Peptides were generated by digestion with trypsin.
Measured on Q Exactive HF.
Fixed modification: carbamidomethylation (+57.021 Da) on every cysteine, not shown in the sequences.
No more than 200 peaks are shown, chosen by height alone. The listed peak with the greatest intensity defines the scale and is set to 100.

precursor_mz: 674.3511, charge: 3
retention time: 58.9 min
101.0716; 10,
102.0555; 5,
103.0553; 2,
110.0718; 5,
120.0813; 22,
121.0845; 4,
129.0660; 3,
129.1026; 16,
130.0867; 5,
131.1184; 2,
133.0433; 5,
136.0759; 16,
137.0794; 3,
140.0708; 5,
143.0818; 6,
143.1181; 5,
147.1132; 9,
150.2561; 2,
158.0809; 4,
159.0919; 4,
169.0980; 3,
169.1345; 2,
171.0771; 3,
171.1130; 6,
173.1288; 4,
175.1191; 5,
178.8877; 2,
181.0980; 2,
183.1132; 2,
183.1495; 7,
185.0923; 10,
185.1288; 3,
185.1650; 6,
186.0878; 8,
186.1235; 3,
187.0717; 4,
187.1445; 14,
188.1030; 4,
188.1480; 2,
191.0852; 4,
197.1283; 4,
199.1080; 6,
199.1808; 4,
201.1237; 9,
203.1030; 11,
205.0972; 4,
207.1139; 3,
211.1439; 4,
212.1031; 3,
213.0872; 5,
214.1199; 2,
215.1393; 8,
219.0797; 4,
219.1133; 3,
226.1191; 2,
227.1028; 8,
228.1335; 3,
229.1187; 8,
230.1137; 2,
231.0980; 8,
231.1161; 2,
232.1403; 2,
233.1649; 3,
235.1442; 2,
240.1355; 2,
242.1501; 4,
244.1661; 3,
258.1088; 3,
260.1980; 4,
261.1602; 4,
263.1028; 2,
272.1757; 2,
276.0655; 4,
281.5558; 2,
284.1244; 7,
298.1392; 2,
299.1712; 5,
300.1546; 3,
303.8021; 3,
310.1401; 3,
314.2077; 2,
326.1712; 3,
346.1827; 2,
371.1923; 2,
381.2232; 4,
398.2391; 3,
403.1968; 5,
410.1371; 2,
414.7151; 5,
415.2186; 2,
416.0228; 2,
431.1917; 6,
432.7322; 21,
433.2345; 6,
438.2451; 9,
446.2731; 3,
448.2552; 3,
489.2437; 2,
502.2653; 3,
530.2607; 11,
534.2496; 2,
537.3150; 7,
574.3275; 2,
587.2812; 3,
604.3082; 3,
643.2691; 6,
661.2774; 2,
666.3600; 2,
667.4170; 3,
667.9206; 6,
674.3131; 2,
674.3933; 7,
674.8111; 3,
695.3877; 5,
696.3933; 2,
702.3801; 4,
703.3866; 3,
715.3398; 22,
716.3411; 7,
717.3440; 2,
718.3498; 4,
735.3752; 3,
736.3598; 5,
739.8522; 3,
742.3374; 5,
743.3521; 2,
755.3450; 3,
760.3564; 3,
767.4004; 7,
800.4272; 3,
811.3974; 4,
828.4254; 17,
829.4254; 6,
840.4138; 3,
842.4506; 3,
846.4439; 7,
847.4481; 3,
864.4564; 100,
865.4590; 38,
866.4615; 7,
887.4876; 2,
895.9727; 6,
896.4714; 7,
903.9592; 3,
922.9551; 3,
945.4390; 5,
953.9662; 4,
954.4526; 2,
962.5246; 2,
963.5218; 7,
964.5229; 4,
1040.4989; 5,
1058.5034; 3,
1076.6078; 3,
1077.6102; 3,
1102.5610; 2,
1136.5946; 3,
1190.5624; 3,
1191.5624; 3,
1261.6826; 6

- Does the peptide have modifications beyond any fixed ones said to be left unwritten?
  No.

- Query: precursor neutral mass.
  Subtract 1.00728 from the m/z and multiply the result by 3: 2020.031 Da.

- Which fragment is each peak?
  864.46 (y8) | 865.46 (y8 isotope) | 120.08 (imm. F) | 432.73 (y8^2+) | 129.10 (y1-H2O) | 203.10 (a2) | 530.26 (int PEGFV) | 101.07 (imm. Q) | 438.25 (y4) | 201.12 (int EV-CO) | 147.11 (y1) | 227.10 (int PE) | 186.09 (int GQ) | 229.12 (int EV) | 231.10 (b2) | 963.52 (y9) | 866.46 (y8 2nd isotope) | 537.32 (y5) | 896.47 (y17^2+ isotope) | 846.44 (y8-H2O) | 767.40 (y7) | 284.12 (int PEG) | 433.23 (y8^2+ isotope) | 1261.68 (y12) | 431.19 (int PEGF) | 199.11 (int TP) | 171.11 (int TP-CO) | 895.97 (y17^2+) | 643.27 (b6-H2O) | 213.09 (b2-H2O) | 742.34 (b7-H2O) | 110.07 (imm. H) | 299.17 (int GQL) | 102.06 (a1) | 945.44 (b9) | 1040.50 (b10-H2O) | 130.09 (y1-NH3) | 381.22 (y3) | 242.15 (int QL) | 197.13 (int VP) | 187.07 (int EG) | 964.52 (y9 isotope) | 121.08 (imm. F isotope) | 205.10 (int GF) | 847.45 (y8-H2O isotope) | 1077.61 (y10 isotope) | 587.28 (int PEGFVG) | 398.24 (int VGQL) | 760.36 (b7) | 310.14 (b3-H2O) | 300.15 (a3) | 1058.50 (b10) | 1076.61 (y10) | 666.36 (y6) | 181.10 (int TP-H2O) | 661.28 (b6) | 169.13 (int VP-CO)

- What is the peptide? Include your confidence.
  ETPEGFVGQLVPTEVGPHK (prob. 99%)

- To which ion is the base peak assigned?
  For m/z 864.4564, the assignment is y8: the last 8 residues (PTEVGPHK), charge 1+.

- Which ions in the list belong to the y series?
  y1, y3, y4, y5, y6, y7, y8, y9, y10, y12 and y17.

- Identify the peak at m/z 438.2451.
  The peak at m/z 438.2451 belongs to y4, i.e. the last 4 residues (GPHK), charge 1+.